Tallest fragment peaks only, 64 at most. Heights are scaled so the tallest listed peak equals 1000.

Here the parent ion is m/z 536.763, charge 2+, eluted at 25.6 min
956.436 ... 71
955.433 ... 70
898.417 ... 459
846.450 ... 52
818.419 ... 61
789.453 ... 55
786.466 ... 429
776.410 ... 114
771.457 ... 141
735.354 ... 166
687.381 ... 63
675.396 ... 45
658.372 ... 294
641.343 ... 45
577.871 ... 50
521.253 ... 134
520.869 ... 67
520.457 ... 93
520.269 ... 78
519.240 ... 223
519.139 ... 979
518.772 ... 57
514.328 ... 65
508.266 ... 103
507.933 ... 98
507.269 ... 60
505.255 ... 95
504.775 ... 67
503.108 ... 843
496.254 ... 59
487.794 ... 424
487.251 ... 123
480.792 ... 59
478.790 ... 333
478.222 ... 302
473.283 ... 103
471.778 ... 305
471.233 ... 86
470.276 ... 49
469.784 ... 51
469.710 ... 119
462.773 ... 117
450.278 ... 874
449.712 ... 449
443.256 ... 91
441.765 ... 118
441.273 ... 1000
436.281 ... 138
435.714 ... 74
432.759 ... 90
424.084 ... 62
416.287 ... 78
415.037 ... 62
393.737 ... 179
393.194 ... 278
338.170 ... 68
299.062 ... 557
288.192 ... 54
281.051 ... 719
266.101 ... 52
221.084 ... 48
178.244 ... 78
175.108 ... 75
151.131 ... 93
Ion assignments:
175.108  y_2 +GV
338.170  y_3 +Y
507.269  b_4
735.354  b_6 +NN
898.417  b_7 +Y
449.712  b_7 2+
955.433  b_8 +G
478.222  b_8 2+
469.710  b_8-NH3 2+
956.436  b_8 M+1
Possible sequences: {"HLQQNNYGV": "fairly confident, 90%"}
Chemical formula: C46H69N15O15
Calculated mass: 1071.5098 Da
Intensity explained: 15%
Backbone bonds with an ion: 4 of 8
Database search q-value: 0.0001
Observed mass: 1071.511 Da
Looks chimeric with: KRMLEKLGV [z=2] - y_3 288.192, y_4 416.287, b_5 658.372, b_6 786.466, y_7 789.453

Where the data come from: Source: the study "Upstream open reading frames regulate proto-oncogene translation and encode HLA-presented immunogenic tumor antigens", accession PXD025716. Sample origin: Homo sapiens. Sample conditions: material: CD34-enriched hematopoietic progenitor cells from mobilized blood; clinical group: benign (no hematological malignancy); extract: HLA class I peptides (W6/32 immunoaffinity); method: nano-LC-MS/MS, Orbitrap Fusion Lumos, CID, positive. Note that the peptides were measured with no protease digestion. Fragment ions were generated by CID.